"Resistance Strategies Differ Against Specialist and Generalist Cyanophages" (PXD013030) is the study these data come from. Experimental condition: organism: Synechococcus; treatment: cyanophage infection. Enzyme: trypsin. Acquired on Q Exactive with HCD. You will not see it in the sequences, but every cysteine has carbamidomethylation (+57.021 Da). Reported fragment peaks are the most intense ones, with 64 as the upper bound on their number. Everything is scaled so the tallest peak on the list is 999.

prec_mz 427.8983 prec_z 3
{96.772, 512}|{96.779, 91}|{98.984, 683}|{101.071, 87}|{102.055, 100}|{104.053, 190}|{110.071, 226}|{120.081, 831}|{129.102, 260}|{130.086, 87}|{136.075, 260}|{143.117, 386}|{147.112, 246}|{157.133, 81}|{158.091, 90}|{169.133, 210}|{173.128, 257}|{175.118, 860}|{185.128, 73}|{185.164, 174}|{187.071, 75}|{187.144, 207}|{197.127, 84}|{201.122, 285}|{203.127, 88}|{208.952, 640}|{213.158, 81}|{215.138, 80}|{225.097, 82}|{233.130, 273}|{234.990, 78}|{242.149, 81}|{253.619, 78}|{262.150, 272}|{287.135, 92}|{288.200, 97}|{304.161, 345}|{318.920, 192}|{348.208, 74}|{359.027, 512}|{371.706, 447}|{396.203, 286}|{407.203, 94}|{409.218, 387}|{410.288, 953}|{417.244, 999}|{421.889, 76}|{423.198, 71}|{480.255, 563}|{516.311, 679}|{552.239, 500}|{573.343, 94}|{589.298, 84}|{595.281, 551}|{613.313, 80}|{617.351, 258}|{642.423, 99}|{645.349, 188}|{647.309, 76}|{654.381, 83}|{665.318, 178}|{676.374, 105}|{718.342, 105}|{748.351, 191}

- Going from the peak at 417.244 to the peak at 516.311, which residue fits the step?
  Spacing 99.067 -> valine (V), residue mass 99.068.

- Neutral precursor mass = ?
  Subtract 1.00728 from the m/z and multiply the result by 3: 1280.673 Da.

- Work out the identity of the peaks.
  175.118 -> y1 +R | 304.161 -> y2 +E | 417.244 -> y3 +L | 516.311 -> y4 +V | 423.198 -> b4 | 552.239 -> b5 +E | 665.318 -> b6 +L | 158.091 -> y1-NH3 | 287.135 -> y2-NH3 | 647.309 -> b6-H2O | 748.351 -> b7-H2O | 225.097 -> a2 | 421.889 -> precursor-H2O³⁺ | 102.055 -> Imm-E | 110.071 -> Imm-H

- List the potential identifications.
  N(deam)HGLELTVLER (prob. 98%)

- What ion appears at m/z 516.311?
  Peak m/z 516.311 -> y4: the last 4 residues (VLER), charge 1+.

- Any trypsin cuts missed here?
  Count: 0.

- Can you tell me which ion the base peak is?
  The identity of the m/z 417.244 peak is y3: the last 3 residues (LER), charge 1+.

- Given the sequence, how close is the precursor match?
  The m/z should be 427.8981 in theory, so the error is +0.5 ppm.